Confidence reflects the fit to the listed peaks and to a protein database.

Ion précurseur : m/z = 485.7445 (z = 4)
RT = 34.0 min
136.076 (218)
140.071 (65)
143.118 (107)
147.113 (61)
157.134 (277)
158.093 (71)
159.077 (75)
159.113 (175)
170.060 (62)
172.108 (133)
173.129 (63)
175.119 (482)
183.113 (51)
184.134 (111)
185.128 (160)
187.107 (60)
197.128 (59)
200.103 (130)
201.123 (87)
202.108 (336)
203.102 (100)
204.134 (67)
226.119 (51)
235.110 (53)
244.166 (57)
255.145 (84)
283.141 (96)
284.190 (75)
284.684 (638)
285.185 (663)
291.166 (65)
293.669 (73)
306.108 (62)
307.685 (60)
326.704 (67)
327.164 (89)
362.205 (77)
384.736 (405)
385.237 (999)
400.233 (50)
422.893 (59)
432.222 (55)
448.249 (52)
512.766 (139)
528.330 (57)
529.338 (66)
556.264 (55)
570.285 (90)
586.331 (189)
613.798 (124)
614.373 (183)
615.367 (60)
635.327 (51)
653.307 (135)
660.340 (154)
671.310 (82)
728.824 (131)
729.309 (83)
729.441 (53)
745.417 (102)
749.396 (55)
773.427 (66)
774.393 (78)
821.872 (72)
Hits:
1. ALLSVDDSDEQDRLAHR [0.99]
PTMs: none; Molecular formula: C79H130N26O31; Monoisotopic mass: 1938.9395 Da; Error: +4.8 ppm; Explained intensity: 20%; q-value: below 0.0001; Precursor neutral mass: 1938.949 Da; Order taken from the database: A1-L2, S4-V5, Q11-D12, R13-H16
Fragment annotation:
136.076 (218) (none)
140.071 (65) (none)
143.118 (107) (none)
147.113 (61) (none)
157.134 (277) (a2)
158.093 (71) (y1-17)
159.077 (75) (none)
159.113 (175) (none)
170.060 (62) (none)
172.108 (133) (none)
173.129 (63) (none)
175.119 (482) (y1)
183.113 (51) (none)
184.134 (111) (none)
185.128 (160) (b2)
187.107 (60) (none)
197.128 (59) (none)
200.103 (130) (none)
201.123 (87) (none)
202.108 (336) (none)
203.102 (100) (none)
204.134 (67) (none)
226.119 (51) (none)
235.110 (53) (none)
244.166 (57) (none)
255.145 (84) (none)
283.141 (96) (none)
284.190 (75) (none)
284.684 (638) (none)
285.185 (663) (none)
291.166 (65) (none)
293.669 (73) (none)
306.108 (62) (none)
307.685 (60) (none)
326.704 (67) (y5^2)
327.164 (89) (none)
362.205 (77) (none)
384.736 (405) (none)
385.237 (999) (none)
400.233 (50) (none)
422.893 (59) (none)
432.222 (55) (none)
448.249 (52) (y7^2)
512.766 (139) (y8^2)
528.330 (57) (none)
529.338 (66) (none)
556.264 (55) (none)
570.285 (90) (y9^2)
586.331 (189) (none)
613.798 (124) (y10^2)
614.373 (183) (none)
615.367 (60) (none)
635.327 (51) (none)
653.307 (135) (none)
660.340 (154) (none)
671.310 (82) (y11^2)
728.824 (131) (y12^2)
729.309 (83) (none)
729.441 (53) (none)
745.417 (102) (none)
749.396 (55) (none)
773.427 (66) (none)
774.393 (78) (none)
821.872 (72) (y14^2)

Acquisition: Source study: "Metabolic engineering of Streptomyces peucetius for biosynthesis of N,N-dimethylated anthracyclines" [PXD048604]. Source species: Streptomyces peucetius subsp. caesius. The protein sample was treated with trypsin for digestion. Instrument: Q Exactive HF; fragmentation: HCD.